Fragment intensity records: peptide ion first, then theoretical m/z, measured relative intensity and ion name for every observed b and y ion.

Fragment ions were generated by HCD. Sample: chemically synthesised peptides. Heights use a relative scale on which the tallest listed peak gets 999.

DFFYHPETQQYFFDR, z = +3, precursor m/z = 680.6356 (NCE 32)
175.119 500 y1
263.103 460 b2
410.171 180 b3
437.214 360 y3
584.283 889 y4
665.807 150 y10^2
747.346 999 y5
875.405 390 y6
889.402 290 y13^2
1104.511 190 y8
1165.495 170 b9
1330.606 809 y10

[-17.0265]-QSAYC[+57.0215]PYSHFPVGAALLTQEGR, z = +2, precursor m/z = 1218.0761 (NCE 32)
175.119 30 y1
232.140 90 y2
361.183 30 y3
433.172 160 b4
489.242 40 y4
590.289 100 y5
593.202 180 b5
679.875 20 y13^2
690.255 20 b6
703.373 70 y6
748.404 40 y14^2
791.920 30 y15^2
816.457 50 y7
853.319 30 b7
887.495 60 y8
921.979 140 y17^2
940.351 20 b8
958.532 30 y9
1001.994 40 y18^2
1015.553 140 y10
1077.409 170 b9
1083.526 10 y19^2
1114.621 40 y11
1211.674 999 y12
1224.478 210 b10
1358.743 280 y13
1420.599 30 b12
1495.802 100 y14
1548.658 10 b14
1582.834 60 y15
1619.695 10 b15
1745.897 10 y16
1842.950 50 y17
1845.863 10 b17

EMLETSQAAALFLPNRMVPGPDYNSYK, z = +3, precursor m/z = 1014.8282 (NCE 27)
147.113 90 y1
261.090 651 b2
310.176 67 y2
374.174 270 b3
397.208 56 y3
503.217 123 b4
511.251 101 y4
520.738 112 y9^2
604.265 90 b5
674.314 213 y5
819.391 393 y14^2
875.933 281 y15^2
886.394 67 y7
890.392 56 b8
943.416 123 y8
949.467 270 y16^2
1006.009 483 y17^2
1040.468 999 y9
1077.046 370 y19^2
1079.045 79 b20^2
1112.565 337 y20^2
1127.572 79 b21^2
1139.537 112 y10
1176.594 135 y21^2
1220.110 270 y22^2
1270.634 494 y23^2
1335.155 146 y24^2
1391.697 112 y25^2
1405.703 79 b13
1637.774 90 y14

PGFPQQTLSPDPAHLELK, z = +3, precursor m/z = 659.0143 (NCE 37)
147.113 190 y1
155.081 539 b2
260.197 220 y2
302.150 280 b3
320.195 30 y5^2
389.239 40 y3
399.203 120 b4
404.240 250 y7^2
502.324 180 y4
510.280 30 y9^2
527.261 320 b5
639.382 280 y5
655.320 270 b6
710.420 120 y6
756.367 140 b7
807.472 999 y7
922.499 180 y8
1019.552 300 y9
1106.584 170 y10
1219.668 40 y11

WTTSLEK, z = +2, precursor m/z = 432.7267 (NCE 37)
147.113 999 y1
276.155 915 y2
288.134 24 b2
389.239 385 y3
476.271 638 y4
577.319 626 y5
678.367 566 y6
718.341 48 b6

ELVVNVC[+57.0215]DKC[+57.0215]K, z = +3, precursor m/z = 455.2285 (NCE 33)
147.113 320 y1
243.134 140 b2
275.636 20 y4^2
307.143 260 y2
342.202 20 b3
355.652 160 y5^2
405.186 320 y6^2
435.238 240 y3
462.207 999 y7^2
511.742 889 y8^2
550.265 629 y4
555.314 60 b5
561.276 450 y9^2
617.818 999 y10^2
654.382 200 b6
710.296 799 y5
809.364 380 y6
923.407 410 y7
1022.476 50 y8

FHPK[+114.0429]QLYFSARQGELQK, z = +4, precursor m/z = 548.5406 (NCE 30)
147.113 150 y1
275.171 40 y2
285.135 819 b2
312.666 30 b4^2
376.696 70 b5^2
388.255 50 y3
388.544 20 y10^3
433.238 60 b6^2
465.262 50 y8^2
508.778 340 y9^2
514.769 40 b7^2
582.312 999 y10^2
588.303 10 b8^2
603.992 20 y14^3
624.325 40 b4
636.343 639 y15^3
663.844 799 y11^2
682.029 20 y16^3
682.350 40 b16^3
702.378 20 y6
720.386 300 y12^2
745.389 20 b11^2
752.384 110 b5
784.415 90 y13^2
865.468 80 b6
905.484 20 y14^2
1016.548 50 y9
1028.531 20 b7
1163.617 20 y10

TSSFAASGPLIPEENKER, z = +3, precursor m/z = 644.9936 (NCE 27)
175.119 20 y1
189.087 170 b2
276.119 40 b3
423.187 20 b4
451.222 270 y7^2
494.225 30 b5
507.764 30 y8^2
546.299 20 y4
565.262 20 b6
612.833 150 y10^2
641.344 220 y11^2
675.342 30 y5
684.859 370 y12^2
709.315 10 b8
720.378 529 y13^2
755.897 589 y14^2
804.385 20 y6
829.431 210 y15^2
872.947 340 y16^2
901.437 999 y7
916.463 30 y17^2
919.452 20 b10
1014.521 60 y8
1127.605 10 y9
1224.658 40 y10
1281.680 20 y11
1368.712 10 y12

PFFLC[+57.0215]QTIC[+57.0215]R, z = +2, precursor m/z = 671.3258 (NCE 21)
175.119 160 y1
245.128 839 b2
335.150 260 y2
392.197 679 b3
419.189 10 y6^2
448.234 140 y3
475.731 10 y7^2
505.281 370 b4
549.281 420 y4
622.799 210 y9^2
665.312 200 b5
677.340 310 y5
793.370 100 b6
837.371 879 y6
894.418 90 b7
950.455 569 y7
1007.502 70 b8
1097.523 999 y8
1167.533 70 b9
1244.591 140 y9

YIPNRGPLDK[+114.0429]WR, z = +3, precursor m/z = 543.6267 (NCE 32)
175.119 20 y1
277.155 30 b2
571.315 10 y8^2
603.336 50 y3
628.336 40 y9^2
676.863 999 y10^2
718.363 20 y4
733.405 20 y11^2
985.521 20 y7

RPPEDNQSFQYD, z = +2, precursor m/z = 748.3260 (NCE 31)
134.045 170 y1
254.161 130 b2
297.108 819 y2
355.167 50 b6^2
419.196 110 b7^2
425.167 110 y3
462.712 280 b8^2
480.257 80 b4
536.246 260 b9^2
595.283 270 b5
600.276 340 b10^2
681.807 270 b11^2
709.326 150 b6
837.385 370 b7
924.417 679 b8
1071.485 669 b9
1199.544 999 b10

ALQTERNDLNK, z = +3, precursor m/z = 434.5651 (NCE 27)
147.113 50 y1
185.128 130 b2
261.156 50 y2
313.187 10 b3
374.240 60 y3
380.209 20 y6^2
444.730 40 y7^2
495.254 310 y8^2
559.283 999 y9^2
615.826 160 y10^2
989.501 20 y8